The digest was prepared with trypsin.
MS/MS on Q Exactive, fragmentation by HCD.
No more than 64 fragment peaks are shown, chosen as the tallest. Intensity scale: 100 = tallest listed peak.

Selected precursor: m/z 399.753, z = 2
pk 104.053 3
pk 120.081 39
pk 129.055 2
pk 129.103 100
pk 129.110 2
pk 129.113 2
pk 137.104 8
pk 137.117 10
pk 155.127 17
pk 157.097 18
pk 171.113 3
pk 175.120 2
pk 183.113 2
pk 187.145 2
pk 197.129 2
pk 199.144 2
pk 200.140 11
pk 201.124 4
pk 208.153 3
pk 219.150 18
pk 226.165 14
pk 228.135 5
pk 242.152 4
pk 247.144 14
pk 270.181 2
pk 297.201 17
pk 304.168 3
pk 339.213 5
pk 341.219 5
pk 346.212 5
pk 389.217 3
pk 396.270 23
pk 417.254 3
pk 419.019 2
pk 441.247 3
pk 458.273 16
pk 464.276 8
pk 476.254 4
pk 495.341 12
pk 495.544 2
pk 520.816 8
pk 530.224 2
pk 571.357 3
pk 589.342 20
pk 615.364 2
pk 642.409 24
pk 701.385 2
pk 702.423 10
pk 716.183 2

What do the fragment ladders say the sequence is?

The precursor appears at m/z 399.753 with charge 2+; its neutral mass is 797.491 Da.

The y ions, taken from the C-terminus, build up from water plus a proton (19.018):
y1 155.127: +136.109 = K(+8.01)
y2 226.165: +71.038 = A
y3 297.201: +71.036 = A
y4 396.270: +99.069 = V
y5 495.341: +99.071 = V
y6 642.409: +147.068 = F
What is left from the last y ion to MH+: 156.09 = a gap, perhaps R, or G + V

b ions read from the N-terminal end; the starting point is a proton (1.007):
b? 157.097: +156.090 = a gap, perhaps R, or G + V
b? 304.168: +147.071 = F

Result: [gap 156.090]FVVAAK[Label:13C(6)15N(2)], incomplete where a mass is shown.

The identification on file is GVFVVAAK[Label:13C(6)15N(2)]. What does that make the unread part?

156.090 Da is GV, whose residues add up to 156.090.
Whole peptide: calculated 797.489 Da, measured 797.491.

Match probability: 99%
Assignments:
120.081	imm(F)
129.103	a2
137.117	y1-18
155.127	y1
157.097	b2
171.113	int VA
199.144	int VV
208.153	y2-18
219.150	int VF-28
226.165	y2
242.152	int VAA
247.144	int VF
270.181	int VVA
297.201	y3
304.168	b3
341.219	int VVAA
346.212	int VFV
396.270	y4
417.254	int FVVA
495.341	y5
642.409	y6